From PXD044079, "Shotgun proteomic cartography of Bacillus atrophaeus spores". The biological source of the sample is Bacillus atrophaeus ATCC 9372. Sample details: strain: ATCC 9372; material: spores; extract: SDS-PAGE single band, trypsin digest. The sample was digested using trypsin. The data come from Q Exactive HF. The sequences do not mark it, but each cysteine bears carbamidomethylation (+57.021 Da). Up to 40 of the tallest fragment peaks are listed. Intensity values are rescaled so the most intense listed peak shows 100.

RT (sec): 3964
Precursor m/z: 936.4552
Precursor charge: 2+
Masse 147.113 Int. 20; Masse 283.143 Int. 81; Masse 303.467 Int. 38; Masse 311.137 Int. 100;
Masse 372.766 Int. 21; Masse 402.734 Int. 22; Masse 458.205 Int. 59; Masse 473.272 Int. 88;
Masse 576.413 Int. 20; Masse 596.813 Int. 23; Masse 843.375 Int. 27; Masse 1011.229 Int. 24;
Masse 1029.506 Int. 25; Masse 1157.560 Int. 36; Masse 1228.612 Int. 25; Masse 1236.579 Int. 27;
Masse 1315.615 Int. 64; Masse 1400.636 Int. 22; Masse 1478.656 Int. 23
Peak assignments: 147.113 is y1 | 283.143 is a2 | 311.137 is b2 | 458.205 is b3 | 473.272 is y4 | 1029.506 is y8 | 1157.560 is y10 | 1228.612 is y11 | 1236.579 is b11 | 1315.615 is y12 | 1478.656 is b13-H2O
Putative IDs:
* FYFVSAGAHQQYPTQK (firm)
Cleavages seen: 9 of 15 | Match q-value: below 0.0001 | Protein: 4-deoxy-L-threo-5-hexosulose-uronate ketol-isomerase (kduI, A0ABM5LXV4) | Position in protein: 123-138 | Neutral mass: 1870.896 Da | Order taken from the database: F1-Y2, G7-A8, H9-Q11, P13-Q15